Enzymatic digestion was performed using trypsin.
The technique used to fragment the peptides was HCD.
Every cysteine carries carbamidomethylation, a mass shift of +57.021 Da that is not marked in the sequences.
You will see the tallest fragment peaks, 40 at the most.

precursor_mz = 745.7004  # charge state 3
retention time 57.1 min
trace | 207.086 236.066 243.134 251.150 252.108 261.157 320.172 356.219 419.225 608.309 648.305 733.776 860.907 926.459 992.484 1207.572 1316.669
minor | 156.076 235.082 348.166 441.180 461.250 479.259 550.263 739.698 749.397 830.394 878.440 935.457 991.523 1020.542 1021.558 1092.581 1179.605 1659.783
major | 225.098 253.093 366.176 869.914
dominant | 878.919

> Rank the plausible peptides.
N(+0.98)HILPPMDHSTISLQMGTNK (very high, 99%)

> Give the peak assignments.
- y2+, 261.157
- y4+, 419.225
- y5+, 550.263
- y8+, 878.440
- y9+, 991.523
- y10+, 1092.581
- y11+, 1179.605
- y12+, 1316.669
- y15+, 1659.783
- y15++, 830.394
- y16++, 878.919
- y17++, 935.457
- b2+, 253.093
- b3+, 366.176
- b4+, 479.259
- y16-H2O++, 869.914
- y17-H2O++, 926.459
- b2-H2O+, 235.082
- b2-NH3+, 236.066
- b3-H2O+, 348.166
- b4-H2O+, 461.250
- a2+, 225.098
- p-H2O+++, 739.698
- int(HI), 251.150
- int(PPMD), 441.180

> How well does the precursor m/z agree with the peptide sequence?
Calculated m/z 745.7014 implies an error of -1.3 ppm.

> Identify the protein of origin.
Calponin-2 (CNN2, Q99439), residues 195 to 214.